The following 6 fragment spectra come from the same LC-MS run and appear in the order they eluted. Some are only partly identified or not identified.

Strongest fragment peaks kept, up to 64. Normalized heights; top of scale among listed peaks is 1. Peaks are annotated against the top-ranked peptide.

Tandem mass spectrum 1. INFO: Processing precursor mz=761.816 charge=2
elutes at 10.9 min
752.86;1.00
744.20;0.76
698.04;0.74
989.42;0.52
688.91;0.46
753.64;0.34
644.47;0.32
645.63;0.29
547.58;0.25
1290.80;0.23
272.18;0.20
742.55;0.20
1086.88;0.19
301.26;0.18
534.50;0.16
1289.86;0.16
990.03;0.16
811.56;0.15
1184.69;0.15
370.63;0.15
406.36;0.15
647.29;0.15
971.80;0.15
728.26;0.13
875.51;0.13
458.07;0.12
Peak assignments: 272.18 -> b2 | 406.36 -> y4 | 534.50 -> y5 | 644.47 -> b5 | 688.91 -> b12++ | 742.55 -> b6-NH3 | 752.86 -> prec-H2O++ | 989.42 -> b8 | 1289.86 -> b11
Interpretation: RDEQDDDDKGDSK (very high)
Intensity explained: 43%; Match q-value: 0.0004

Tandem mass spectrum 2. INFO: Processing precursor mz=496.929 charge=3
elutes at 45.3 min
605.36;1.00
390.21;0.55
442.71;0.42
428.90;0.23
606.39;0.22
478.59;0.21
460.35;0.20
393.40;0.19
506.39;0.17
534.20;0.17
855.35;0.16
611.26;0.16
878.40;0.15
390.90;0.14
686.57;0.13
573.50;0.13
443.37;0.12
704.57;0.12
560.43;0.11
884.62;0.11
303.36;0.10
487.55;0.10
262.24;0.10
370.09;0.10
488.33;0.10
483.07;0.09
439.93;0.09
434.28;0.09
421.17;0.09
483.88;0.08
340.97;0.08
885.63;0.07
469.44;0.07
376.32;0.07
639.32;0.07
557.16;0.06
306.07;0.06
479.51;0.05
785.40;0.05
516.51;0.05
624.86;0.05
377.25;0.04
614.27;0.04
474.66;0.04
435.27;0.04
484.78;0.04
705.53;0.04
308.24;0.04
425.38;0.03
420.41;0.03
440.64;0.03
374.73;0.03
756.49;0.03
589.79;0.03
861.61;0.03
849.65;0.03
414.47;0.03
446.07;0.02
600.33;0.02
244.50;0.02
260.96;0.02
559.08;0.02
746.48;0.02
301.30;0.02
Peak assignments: 262.24 -> y2 | 303.36 -> y5++ | 393.40 -> b6++ | 439.93 -> y7++ | 442.71 -> b7++ | 506.39 -> y4 | 560.43 -> y9++ | 605.36 -> y5 | 606.39 -> y5 M+1 | 704.57 -> y6 | 705.53 -> y6 M+1 | 785.40 -> b6 | 878.40 -> y7 | 884.62 -> b7 | 885.63 -> b7 M+1
Interpretation: KLQIQC[+71.0371]VVEDDK (high)

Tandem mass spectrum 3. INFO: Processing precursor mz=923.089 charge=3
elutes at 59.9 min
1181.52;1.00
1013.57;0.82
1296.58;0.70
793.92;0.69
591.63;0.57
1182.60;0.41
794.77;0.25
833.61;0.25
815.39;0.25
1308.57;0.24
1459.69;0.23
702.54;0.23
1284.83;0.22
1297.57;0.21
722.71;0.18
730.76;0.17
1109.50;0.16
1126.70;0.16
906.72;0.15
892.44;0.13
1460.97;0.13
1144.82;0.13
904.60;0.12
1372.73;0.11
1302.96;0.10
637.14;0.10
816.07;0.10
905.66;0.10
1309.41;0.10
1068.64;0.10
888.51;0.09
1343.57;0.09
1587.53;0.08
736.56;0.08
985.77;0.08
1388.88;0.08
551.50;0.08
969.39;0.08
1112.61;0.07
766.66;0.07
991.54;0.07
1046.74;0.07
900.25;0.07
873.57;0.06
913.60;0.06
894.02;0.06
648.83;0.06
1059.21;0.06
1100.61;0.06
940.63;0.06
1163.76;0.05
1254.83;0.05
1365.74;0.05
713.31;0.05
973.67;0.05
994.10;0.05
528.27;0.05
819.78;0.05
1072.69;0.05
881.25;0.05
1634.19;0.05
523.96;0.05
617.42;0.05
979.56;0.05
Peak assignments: 551.50 -> y5 | 591.63 -> y10++ | 648.83 -> y11++ | 730.76 -> y12++ | 736.56 -> b14++ | 793.92 -> b15++ | 815.39 -> y14++ | 833.61 -> b16-H2O++ | 892.44 -> b9-NH3 | 900.25 -> b17++ | 969.39 -> y8 | 1181.52 -> y10 | 1182.60 -> y10 M+1 | 1284.83 -> y23++ | 1296.58 -> y11 | 1297.57 -> y11 M+1 | 1308.57 -> b13 | 1309.41 -> b13 M+1 | 1459.69 -> y12
Interpretation: AKPEGALQNNDGLYDPDC[+71.0371]DESGLFK (high)

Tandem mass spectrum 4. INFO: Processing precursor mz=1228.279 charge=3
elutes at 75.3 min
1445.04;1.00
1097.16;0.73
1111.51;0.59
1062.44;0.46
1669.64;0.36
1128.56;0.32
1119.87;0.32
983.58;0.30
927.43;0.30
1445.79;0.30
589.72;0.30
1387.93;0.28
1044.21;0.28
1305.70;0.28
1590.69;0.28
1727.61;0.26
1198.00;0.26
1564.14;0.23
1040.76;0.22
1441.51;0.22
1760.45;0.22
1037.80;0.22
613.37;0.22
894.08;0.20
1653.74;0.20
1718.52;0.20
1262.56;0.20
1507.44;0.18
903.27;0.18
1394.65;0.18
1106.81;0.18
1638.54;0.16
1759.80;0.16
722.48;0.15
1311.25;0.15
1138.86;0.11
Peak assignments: 983.58 -> b18++ | 1062.44 -> y11 | 1111.51 -> b21-H2O++ or b21-NH3++ | 1119.87 -> b21++ | 1138.86 -> y32+++ | 1311.25 -> b24++ | 1394.65 -> y27-NH3++ or y27-H2O++ | 1445.04 -> y14 | 1590.69 -> b30++ or y30++ | 1759.80 -> b34-H2O++
Interpretation: LGVHPLSC[+71.0371]HGWVLGEHGDSSVPVWSGMNVAGVSLK (low)

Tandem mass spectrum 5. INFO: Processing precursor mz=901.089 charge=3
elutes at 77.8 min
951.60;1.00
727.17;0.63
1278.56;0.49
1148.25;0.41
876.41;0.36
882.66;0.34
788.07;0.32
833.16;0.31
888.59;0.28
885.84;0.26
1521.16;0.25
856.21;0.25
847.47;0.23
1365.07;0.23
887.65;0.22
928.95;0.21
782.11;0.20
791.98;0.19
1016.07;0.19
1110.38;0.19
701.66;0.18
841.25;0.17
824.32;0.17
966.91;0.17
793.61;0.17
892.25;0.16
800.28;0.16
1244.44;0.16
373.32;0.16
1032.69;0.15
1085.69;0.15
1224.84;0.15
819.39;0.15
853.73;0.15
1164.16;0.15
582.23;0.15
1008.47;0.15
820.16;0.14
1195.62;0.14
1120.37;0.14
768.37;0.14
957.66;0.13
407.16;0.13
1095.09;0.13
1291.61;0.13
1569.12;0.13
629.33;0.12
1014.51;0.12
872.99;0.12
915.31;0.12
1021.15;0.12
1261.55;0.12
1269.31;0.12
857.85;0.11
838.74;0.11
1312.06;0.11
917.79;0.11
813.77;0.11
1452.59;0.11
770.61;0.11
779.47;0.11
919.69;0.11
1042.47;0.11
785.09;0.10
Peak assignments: 407.16 -> b4 | 785.09 -> b15++ | 788.07 -> y15++ | 793.61 -> y7 | 800.28 -> b7 | 841.25 -> b16++ | 951.60 -> y18++ | 1016.07 -> y19++ | 1148.25 -> y21++ | 1269.31 -> b24-H2O++ | 1278.56 -> b24++ | 1291.61 -> y12
Interpretation: GSYVTYEPTEGEPSAIVQMESDLAK (high)
Intensity explained: 27%; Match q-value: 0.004

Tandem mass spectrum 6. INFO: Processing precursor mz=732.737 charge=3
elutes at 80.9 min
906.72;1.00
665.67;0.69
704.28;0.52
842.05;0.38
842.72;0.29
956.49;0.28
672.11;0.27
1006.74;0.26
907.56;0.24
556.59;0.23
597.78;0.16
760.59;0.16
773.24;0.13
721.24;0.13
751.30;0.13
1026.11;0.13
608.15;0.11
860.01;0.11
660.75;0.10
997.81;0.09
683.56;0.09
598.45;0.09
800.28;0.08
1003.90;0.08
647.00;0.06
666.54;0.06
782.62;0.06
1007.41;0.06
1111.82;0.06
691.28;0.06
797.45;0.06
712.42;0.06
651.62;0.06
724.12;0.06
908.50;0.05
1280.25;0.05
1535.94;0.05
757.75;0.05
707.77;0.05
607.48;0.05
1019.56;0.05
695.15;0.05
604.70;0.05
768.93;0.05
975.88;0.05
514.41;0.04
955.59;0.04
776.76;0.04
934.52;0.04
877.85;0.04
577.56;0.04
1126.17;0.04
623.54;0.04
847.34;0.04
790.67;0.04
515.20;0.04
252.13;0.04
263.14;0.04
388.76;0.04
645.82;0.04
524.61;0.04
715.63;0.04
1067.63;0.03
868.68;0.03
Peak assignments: 514.41 -> b5 | 556.59 -> y9++ | 660.75 -> y11++ or b12++ | 665.67 -> y17-H2O+++ | 704.28 -> y12++ | 751.30 -> y13-H2O++ | 760.59 -> y13++ | 773.24 -> b14++ | 842.05 -> y14++ | 906.72 -> y15++ | 956.49 -> y16++ | 1006.74 -> y17++ | 1111.82 -> y9
Interpretation: SPTVEYISAHPHILFMLLK (very high)
Intensity explained: 52%; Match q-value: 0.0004

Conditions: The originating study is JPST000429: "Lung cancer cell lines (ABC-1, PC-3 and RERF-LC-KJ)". The sample derives from Homo sapiens. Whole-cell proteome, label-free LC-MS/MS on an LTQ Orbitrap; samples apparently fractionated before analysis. Conditions of this sample: strain: PC-3; material: cells; health: lung adenocarcinoma. The digesting enzyme was trypsin. The spectra come from LTQ Orbitrap, and fragmentation was by CID. Fragments were measured at unit resolution, so match them within 0.5 m/z.